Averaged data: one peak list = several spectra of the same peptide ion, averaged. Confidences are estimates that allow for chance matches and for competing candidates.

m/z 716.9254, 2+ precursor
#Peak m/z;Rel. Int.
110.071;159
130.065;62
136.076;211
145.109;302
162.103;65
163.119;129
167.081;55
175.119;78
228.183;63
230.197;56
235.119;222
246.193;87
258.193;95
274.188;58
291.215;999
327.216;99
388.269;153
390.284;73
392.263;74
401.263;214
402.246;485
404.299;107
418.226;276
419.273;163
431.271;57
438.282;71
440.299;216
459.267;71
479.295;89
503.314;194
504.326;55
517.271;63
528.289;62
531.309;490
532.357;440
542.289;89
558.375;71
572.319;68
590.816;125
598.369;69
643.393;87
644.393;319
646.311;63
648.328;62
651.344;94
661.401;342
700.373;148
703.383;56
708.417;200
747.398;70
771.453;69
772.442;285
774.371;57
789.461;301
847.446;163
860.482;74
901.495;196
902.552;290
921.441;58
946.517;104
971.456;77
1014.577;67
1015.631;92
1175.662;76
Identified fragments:
tag ion	145.11
a1	230.20
b1	258.19
y1-NH3	274.19
y1	291.22
y2-H2O	401.26
y2-NH3	402.25
b2	418.23
y2	419.27
a3	503.31
a3 isotope	504.33
b3	531.31
y3	532.36
y4-H2O	643.39
b4	644.39
y4	661.40
parent-NH3++	708.42
y5-H2O	771.45
b5	772.44
y5	789.46
b6	901.50
y6	902.55
b7	1014.58
y7	1015.63
y8	1175.66
Suggested sequence: (itraq4)-LC(cam)ILQEIQK(itraq4) - 99%
PTMs: an iTRAQ 4-plex tag on the N-terminus, carbamidomethylation on C2 and an iTRAQ 4-plex tag on K9
Theoretical neutral mass: 1431.8363 Da
Residues the ladder does not order: none

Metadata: Biological source: Plasmodium falciparum. Fragmentation by HCD.